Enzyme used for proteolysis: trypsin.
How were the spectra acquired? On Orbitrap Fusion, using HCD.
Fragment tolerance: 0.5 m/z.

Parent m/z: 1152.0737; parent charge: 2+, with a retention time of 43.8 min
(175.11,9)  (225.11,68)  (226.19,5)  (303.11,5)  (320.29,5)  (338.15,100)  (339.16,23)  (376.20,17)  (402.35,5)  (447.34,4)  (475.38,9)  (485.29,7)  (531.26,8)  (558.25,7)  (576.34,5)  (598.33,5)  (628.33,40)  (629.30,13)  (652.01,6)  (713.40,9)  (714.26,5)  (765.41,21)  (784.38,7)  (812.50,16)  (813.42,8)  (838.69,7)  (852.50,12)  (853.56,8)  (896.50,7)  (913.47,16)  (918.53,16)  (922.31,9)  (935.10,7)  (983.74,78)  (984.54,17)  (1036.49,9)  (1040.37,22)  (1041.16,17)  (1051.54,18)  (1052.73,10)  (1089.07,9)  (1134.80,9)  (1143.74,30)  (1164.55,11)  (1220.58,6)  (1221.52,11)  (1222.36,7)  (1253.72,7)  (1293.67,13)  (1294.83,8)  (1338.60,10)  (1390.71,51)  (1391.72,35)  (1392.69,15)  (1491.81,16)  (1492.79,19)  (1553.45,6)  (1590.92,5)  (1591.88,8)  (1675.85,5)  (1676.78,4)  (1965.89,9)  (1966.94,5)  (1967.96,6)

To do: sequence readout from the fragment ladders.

With a charge of 2+, the precursor at m/z 1152.0737 amounts to 2302.133 Da as a neutral molecule.

y-ion series, C-terminus onward, starting at 19.018 (water plus a proton):
y1 175.11: +156.09 = R
y2 303.11: +128.00 = K/Q
y3 402.35: +99.24 = V
y4 531.26: +128.91 = E
y5 628.33: +97.07 = P
y6 765.41: +137.08 = H
y7 852.50: +87.09 = S
y9 1036.49: +183.99 = perhaps A + L/I, or P + S (order unknown)
y10 1164.55: +128.06 = K/Q
y11 1293.67: +129.12 = E
y12 1390.71: +97.04 = P
y13 1491.81: +101.10 = T
y14 1590.92: +99.11 = V
y? 1965.89: +374.97 = unidentified residues
The gap from the last y ion to the whole peptide (MH+) is 337.25, which corresponds to unidentified residues

b series from the N-terminal end, starting value H+ (1.007):
b2 225.11: +224.10 = perhaps H + S (order unknown)
b3 338.15: +113.04 = L/I
b5 598.33: +260.18 = perhaps E + M, or F + L/I, or L/I + M(+15.99), or P + Y (order unknown)
b6 713.40: +115.07 = D
b7 812.50: +99.10 = V
b8 913.47: +100.97 = T
b? 1338.60: +425.13 = unidentified residues
b? 1675.85: +337.25 = unidentified residues

The complement of y 1036.49 lies 70.94 from b 1338.60: A
The complement of y 852.50 lies 113.05 from b 1338.60: L/I

Combined: {224.10}L{260.18}DVTPE(K/Q)ALSHPEV(K/Q)R. These steps give only the mass of each gap. L = Leu or Ile.

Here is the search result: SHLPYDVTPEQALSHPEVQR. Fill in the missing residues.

224.10: SH, 224.091 by calculation
260.18: PY, 260.116 by calculation
Total: 2302.134 Da calculated, 2302.133 Da from the precursor.

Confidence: 0.99
Ion assignments:
m/z 175.11: y1
m/z 303.11: y2
m/z 402.35: y3
m/z 531.26: y4
m/z 628.33: y5
m/z 765.41: y6
m/z 852.50: y7
m/z 1036.49: y9
m/z 1164.55: y10
m/z 1293.67: y11
m/z 1390.71: y12
m/z 1491.81: y13
m/z 1590.92: y14
m/z 935.10: y16 2+
m/z 1965.89: y17
m/z 983.74: y17 2+
m/z 1040.37: y18 2+
m/z 225.11: b2
m/z 338.15: b3
m/z 598.33: b5
m/z 713.40: b6
m/z 812.50: b7
m/z 913.47: b8
m/z 1338.60: b12
m/z 1675.85: b15
m/z 320.29: b3-H2O
m/z 896.50: b8-NH3
m/z 784.38: a7
m/z 629.30: y5 isotope
m/z 714.26: b6 isotope
m/z 813.42: b7 isotope
m/z 1294.83: y11 isotope
m/z 1391.72: y12 isotope
m/z 1676.78: b15 isotope
m/z 1966.94: y17 isotope